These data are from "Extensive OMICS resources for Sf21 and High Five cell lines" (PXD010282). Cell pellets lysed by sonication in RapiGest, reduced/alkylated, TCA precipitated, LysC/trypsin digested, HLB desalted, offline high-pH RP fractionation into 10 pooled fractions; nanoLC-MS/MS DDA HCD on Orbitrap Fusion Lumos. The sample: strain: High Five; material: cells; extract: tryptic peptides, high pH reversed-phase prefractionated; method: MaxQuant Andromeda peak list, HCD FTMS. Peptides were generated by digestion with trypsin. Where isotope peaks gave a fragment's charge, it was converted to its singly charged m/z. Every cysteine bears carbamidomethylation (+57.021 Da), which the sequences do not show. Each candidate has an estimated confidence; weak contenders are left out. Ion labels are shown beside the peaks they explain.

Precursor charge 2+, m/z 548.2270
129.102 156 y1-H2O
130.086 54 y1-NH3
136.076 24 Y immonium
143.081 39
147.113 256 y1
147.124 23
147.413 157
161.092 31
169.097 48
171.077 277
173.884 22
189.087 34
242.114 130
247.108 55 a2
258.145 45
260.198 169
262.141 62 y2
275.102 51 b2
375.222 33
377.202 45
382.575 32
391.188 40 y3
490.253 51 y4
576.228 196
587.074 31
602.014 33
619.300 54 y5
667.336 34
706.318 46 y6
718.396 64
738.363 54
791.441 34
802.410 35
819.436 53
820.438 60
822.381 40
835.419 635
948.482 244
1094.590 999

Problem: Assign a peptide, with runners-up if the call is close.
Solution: (pyro)-QYDSEVEDK (prob. 99%)

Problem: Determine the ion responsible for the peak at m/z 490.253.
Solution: The annotation at m/z 490.253 is y4, which stands for the last 4 residues (VEDK), charge 1+.

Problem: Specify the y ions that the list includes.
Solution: y1, y2, y3, y4, y5 and y6.